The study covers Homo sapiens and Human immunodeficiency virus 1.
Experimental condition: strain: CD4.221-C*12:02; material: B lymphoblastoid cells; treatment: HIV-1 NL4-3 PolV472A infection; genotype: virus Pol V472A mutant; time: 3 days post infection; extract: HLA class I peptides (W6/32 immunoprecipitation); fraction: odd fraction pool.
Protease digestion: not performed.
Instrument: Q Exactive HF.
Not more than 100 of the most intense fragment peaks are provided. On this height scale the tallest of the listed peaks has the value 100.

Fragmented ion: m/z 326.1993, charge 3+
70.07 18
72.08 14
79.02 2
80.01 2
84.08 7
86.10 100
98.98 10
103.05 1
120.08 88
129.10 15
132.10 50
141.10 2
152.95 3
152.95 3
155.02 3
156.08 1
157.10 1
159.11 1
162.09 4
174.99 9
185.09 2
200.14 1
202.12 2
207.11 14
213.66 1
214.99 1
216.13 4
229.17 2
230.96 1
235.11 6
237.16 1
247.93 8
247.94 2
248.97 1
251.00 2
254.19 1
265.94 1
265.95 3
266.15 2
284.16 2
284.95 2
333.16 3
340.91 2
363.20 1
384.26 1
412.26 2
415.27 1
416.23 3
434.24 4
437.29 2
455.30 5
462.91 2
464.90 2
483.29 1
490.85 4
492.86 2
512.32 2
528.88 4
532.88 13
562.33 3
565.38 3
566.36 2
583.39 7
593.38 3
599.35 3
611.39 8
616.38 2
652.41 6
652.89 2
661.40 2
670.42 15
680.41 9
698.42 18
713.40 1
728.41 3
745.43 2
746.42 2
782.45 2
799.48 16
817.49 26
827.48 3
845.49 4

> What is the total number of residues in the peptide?
It has 9 residues.

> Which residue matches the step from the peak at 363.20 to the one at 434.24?
gap=71.04; residue=alanine (A); residue mass=71.04

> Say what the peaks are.
70.07 = imm P; 72.08 = imm V; 84.08 = imm K-17; 86.10 = imm L/I; 120.08 = imm F; 132.10 = y1; 157.10 = int(PS-28); 185.09 = int(PS); 200.14 = int(KA); 207.11 = a2; 216.13 = int(SK); 235.11 = b2; 266.15 = int(PSV-18); 284.16 = int(PSV); 363.20 = b3; 412.26 = int(KPSV); 415.27 = int(SKAK); 416.23 = b4-18; 434.24 = b4; 562.33 = b5; 728.41 = b7-18; 746.42 = b7; 817.49 = a8; 827.48 = b8-18; 845.49 = b8

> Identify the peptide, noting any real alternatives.
- FSKAKPSVL (0.99)

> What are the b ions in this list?
b2, b3, b4, b5, b7 and b8.

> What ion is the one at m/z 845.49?
Assignment for m/z 845.49: b8, i.e. the first 8 residues (FSKAKPSV), charge 1+.

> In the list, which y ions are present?
y1.